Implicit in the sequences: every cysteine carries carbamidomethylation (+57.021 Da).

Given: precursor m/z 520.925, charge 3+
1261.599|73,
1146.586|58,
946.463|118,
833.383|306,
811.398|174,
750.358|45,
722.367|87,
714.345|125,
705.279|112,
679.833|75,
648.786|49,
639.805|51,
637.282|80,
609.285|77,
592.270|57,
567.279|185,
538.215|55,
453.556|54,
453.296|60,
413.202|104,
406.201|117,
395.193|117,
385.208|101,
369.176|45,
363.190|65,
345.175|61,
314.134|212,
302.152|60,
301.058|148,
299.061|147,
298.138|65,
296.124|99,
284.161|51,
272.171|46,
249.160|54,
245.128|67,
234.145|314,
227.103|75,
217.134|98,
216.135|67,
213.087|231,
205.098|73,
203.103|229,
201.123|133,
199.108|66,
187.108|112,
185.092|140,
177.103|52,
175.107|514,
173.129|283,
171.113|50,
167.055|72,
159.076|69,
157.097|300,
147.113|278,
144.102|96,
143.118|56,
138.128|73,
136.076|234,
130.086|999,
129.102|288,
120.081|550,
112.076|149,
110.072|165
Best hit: TTPDTVIPFGFESK, carrying a sodium ion in place of a proton (+21.982 Da) at an undetermined site (confidence 90%)
Fragment ions:
m/z 120.081: immonium F
m/z 129.102: y1-H2O
m/z 130.086: y1-NH3
m/z 147.113: y1
m/z 171.113: int(TP-CO)
m/z 173.129: int(TV-CO)
m/z 175.107: a2
m/z 177.103: int(FG-CO)
m/z 185.092: b2-H2O
m/z 199.108: int(TP)
m/z 201.123: int(TV)
m/z 203.103: b2
m/z 205.098: int(FG)
m/z 216.135: y2-H2O
m/z 217.134: int(PF-CO)
m/z 234.145: y2
m/z 245.128: int(PF)
m/z 302.152: int(PFG)
m/z 345.175: y3-H2O
m/z 363.190: y3
m/z 406.201: y7^2+
m/z 453.556: y12^3+
m/z 538.215: b5
m/z 567.279: y5
m/z 609.285: a6
m/z 637.282: b6
m/z 679.833: y12^2+
m/z 714.345: y6
m/z 722.367: a7
m/z 750.358: b7
m/z 811.398: y7
m/z 1261.599: y11

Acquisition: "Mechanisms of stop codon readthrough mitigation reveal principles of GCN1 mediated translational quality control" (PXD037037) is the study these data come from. Species in the dataset: Caenorhabditis elegans and Homo sapiens. Proteolysis was carried out with trypsin. The measurements used Q Exactive HF as the mass spectrometer and HCD for fragmentation.